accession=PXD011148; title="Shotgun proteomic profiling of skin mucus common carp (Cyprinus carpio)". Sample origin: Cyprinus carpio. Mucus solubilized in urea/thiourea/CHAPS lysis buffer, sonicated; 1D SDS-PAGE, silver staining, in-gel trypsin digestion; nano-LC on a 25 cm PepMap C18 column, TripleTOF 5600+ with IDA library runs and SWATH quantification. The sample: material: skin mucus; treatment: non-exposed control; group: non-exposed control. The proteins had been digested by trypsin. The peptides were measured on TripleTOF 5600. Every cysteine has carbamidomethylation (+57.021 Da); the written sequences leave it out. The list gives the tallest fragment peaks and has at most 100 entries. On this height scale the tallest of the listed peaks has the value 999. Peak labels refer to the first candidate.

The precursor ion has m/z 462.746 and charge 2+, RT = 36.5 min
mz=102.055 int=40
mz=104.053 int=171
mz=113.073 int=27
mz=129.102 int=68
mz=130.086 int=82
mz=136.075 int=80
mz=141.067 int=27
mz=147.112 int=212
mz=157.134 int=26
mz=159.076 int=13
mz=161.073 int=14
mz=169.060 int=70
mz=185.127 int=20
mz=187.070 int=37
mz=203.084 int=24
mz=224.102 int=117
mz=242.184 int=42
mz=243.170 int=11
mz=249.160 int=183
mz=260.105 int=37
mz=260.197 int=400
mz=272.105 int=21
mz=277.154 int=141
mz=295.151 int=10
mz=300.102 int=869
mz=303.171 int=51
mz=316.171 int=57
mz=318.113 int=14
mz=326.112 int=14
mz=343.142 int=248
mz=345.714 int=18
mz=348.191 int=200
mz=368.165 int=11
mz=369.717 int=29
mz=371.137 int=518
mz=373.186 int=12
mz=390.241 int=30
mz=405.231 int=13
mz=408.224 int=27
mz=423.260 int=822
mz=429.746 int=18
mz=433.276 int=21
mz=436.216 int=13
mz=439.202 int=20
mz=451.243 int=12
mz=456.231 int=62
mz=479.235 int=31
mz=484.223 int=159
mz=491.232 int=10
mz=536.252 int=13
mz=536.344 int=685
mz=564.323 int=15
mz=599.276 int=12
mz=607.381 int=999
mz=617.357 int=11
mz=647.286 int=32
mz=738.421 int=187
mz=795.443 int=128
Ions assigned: 607.381 (y5), 300.102 (b3-H2O), 423.260 (y3), 536.344 (y4), 371.137 (b4-H2O), 260.197 (y2), 147.112 (y1), 348.191 (internal ALY), 738.421 (y6), 249.160 (internal LY-CO), 104.053 (Imm-M), 484.223 (b5-H2O), 277.154 (internal LY), 795.443 (y7), 130.086 (y1-NH3), 136.075 (Imm-Y), 169.060 (b2-H2O), 129.102 (y1-H2O), 316.171 (internal MAL), 102.055 (a1), 187.070 (b2), 260.105 (internal GMA), 647.286 (b6-H2O), 479.235 (internal MALY), 390.241 (internal LYL), 369.717 (y6^2), 157.134 (internal AL-CO), 203.084 (internal MA), 185.127 (internal AL), 318.113 (b3), 159.076 (a2), 243.170 (y2-NH3)
Candidate sequences:
1) EGMALYLK | high, 99%
Calculated mass: 923.4786 Da; Matched intensity: 88%; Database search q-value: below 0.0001; Neutral mass: 923.477 Da